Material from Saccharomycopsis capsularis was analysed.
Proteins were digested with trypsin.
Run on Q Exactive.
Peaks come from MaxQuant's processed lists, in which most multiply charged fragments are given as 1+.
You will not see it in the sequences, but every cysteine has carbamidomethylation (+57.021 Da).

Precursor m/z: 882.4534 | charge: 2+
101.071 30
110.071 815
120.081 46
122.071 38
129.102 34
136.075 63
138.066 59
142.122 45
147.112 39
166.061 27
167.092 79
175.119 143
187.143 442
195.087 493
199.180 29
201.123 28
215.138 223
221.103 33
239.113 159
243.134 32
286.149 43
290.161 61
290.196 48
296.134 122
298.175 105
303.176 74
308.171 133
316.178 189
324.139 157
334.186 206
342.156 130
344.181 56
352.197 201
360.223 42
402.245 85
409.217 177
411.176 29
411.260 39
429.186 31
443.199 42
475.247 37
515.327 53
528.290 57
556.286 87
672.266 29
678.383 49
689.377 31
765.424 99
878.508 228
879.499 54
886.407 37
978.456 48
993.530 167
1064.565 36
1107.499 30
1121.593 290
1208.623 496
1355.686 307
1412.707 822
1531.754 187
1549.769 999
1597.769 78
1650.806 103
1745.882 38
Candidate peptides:
#1 ITHGFSGADLSYIVQR - very strong
Elemental formula: C79H122N22O24 | Mass error: -4.5 ppm | Matched intensity: 84% | Backbone bonds with an ion: 15 of 15 | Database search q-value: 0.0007 | Protein: AAA family ATPase (DASC09_051780, A0AAV5QSQ0) | Protein positions: 689-704 | Measured neutral mass: 1762.892 Da
Assigned peaks:
* 175.119 = y1+
* 303.176 = y2+
* 402.245 = y3+
* 515.327 = y4+
* 678.383 = y5+
* 765.424 = y6+
* 878.508 = y7+
* 993.530 = y8+
* 1064.565 = y9+
* 1121.593 = y10+
* 1208.623 = y11+
* 1355.686 = y12+
* 1412.707 = y13+
* 1549.769 = y14+
* 1650.806 = y15+
* 215.138 = b2+
* 352.197 = b3+
* 409.217 = b4+
* 556.286 = b5+
* 886.407 = b9+
* 286.149 = y2-NH3+
* 1531.754 = y14-H2O+
* 334.186 = b3-H2O+
* 187.143 = a2+
* 528.290 = a5+
* 167.092 = int HG-CO
* 195.087 = int HG
* 201.123 = int LS
* 221.103 = int TH-H2O
* 239.113 = int TH
* 296.134 = int THG
* 342.156 = int HGF
* 429.186 = int HGFS
* 443.199 = int THGF
* 101.071 = imm Q
* 110.071 = imm H
* 120.081 = imm F
* 136.075 = imm Y